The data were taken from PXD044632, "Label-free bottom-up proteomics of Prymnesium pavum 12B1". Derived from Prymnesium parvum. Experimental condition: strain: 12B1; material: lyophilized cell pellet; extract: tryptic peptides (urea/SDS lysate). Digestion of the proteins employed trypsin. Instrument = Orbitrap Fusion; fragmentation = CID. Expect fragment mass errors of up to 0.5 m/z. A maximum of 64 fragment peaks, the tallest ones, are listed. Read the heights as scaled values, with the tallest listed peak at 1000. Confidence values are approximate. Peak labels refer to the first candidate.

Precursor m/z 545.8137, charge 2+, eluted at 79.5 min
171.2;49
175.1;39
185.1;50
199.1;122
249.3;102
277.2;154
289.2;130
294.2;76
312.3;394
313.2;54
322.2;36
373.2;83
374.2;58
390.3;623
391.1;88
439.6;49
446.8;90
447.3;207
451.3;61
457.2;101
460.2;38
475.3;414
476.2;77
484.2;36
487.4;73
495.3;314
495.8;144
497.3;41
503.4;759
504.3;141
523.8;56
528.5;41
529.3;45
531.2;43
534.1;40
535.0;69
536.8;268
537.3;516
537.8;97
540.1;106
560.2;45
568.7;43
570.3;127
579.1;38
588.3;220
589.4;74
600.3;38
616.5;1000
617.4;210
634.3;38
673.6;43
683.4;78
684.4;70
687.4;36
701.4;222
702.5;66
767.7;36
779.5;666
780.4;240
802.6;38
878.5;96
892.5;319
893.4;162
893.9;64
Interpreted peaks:
- 616.5: y5
- 503.4: y4
- 779.5: y6
- 390.3: y3
- 475.3: b4
- 312.3: b3
- 892.5: y7
- 495.3: y8(2+)
- 536.8: prec-18(2+)
- 780.4: y6 iso1
- 701.4: b6
- 588.3: b5
- 617.4: y5 iso1
- 893.4: y7 iso1
- 504.3: y4 iso1
- 289.2: y2
- 570.3: b5-18
- 199.1: b2
- 457.2: b4-18
- 446.8: y7(2+)
- 391.1: y3 iso1
- 373.2: y3-17
- 683.4: b6-18
- 476.2: b4 iso1
- 294.2: b3-18
- 589.4: b5 iso1
- 702.5: b6 iso1
- 171.2: a2
- 175.1: y1
- 802.6: b7
Peptide: TPLYLLTNR 99%
PTMs: none
Error: -4.9 ppm
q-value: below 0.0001
Source protein: MIR domain-containing protein (AB1Y20_000761, A0AB34K5R9)
Taxon: Prymnesium parvum
Neutral mass: 1089.613 Da
Stretches of unproven order: none